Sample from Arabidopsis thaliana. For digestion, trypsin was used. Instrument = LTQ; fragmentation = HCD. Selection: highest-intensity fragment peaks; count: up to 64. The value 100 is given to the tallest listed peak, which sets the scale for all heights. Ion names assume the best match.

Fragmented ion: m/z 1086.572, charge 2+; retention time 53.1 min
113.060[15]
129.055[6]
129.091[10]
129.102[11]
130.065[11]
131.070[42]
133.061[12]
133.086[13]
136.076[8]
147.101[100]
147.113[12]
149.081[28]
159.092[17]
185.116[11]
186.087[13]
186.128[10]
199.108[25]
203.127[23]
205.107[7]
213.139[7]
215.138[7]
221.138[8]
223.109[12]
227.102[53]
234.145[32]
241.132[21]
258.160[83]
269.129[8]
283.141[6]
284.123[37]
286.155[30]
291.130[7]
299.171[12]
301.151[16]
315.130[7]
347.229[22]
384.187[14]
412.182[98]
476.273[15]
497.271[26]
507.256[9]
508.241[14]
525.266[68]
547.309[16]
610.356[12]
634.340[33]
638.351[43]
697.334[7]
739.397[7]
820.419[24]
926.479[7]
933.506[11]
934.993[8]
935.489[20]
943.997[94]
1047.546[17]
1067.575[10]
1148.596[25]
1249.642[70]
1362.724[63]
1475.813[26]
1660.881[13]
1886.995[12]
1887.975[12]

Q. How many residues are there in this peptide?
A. Residue count: 19.

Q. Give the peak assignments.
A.
129.10 y1-H2O
147.11 y1
159.09 Imm-W
186.09 int(GQ)
199.11 int(PE-CO)
215.14 int(IT)
227.10 int(PE)
234.15 y2
258.16 a2
284.12 int(PEG)
286.16 b2
299.17 int(GQI)
315.13 int(EGQ)
347.23 y3
412.18 int(PEGQ)
476.27 y4
525.27 int(PEGQI)
547.31 y5
634.34 y6
638.35 int(PEGQII)
697.33 b6
820.42 y7
933.51 y8
934.99 y17-H2O++
935.49 y17-NH3++
944.00 y17++
1047.55 y9
1148.60 y10
1249.64 y11
1362.72 y12
1475.81 y13
1660.88 y15
1887.00 y17

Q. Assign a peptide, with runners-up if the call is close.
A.
1) WVPEGQIITTNLWSAELSK [0.99]